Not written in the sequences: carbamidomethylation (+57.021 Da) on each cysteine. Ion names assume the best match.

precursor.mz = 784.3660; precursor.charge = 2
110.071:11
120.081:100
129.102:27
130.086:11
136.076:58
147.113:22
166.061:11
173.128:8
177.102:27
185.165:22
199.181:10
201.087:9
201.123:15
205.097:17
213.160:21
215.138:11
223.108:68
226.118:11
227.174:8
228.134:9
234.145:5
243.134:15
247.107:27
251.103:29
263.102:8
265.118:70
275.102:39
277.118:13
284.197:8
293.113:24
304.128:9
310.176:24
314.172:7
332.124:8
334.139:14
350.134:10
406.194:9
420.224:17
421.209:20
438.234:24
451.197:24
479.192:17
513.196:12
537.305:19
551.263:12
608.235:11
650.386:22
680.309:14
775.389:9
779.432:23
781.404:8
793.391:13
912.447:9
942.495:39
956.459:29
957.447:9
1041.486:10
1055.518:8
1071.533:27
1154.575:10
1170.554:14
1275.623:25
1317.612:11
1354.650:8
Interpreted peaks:
147.113 y1
310.176 y2
438.234 y3
537.305 y4
650.386 y5
779.432 y6
942.495 y7
1071.533 y8
1275.623 y10
293.113 b2
350.134 b3
129.102 y1-H2O
130.086 y1-NH3
420.224 y3-H2O
421.209 y3-NH3
275.102 b2-H2O
332.124 b3-H2O
479.192 b4-H2O
608.235 b5-H2O
265.118 a2
177.102 internal GF-CO
185.165 internal LV-CO
205.097 internal GF
213.160 internal LV
215.138 internal EL-CO
228.134 internal VQ
243.134 internal EL
277.118 internal FE
334.139 internal GFE
406.194 internal YEL
120.081 imm F
136.076 imm Y
Peptide matches:
* EYGFEYELVQYK 0.99
Molecular formula: C75H102N14O23
Theoretical neutral mass: 1566.7242 Da
Intensity explained: 64%
Bond coverage: 10 of 11
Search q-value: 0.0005
Species: Psylliodes chrysocephalus
Observed mass: 1566.717 Da

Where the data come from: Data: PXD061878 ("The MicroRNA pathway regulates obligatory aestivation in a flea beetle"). Species of origin: Psylliodes chrysocephalus. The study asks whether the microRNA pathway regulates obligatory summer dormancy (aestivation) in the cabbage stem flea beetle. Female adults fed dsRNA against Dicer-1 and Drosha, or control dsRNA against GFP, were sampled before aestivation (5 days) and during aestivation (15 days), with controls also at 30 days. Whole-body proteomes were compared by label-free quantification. The protease used was trypsin. Precursors were fragmented using HCD; instrument: Q Exactive.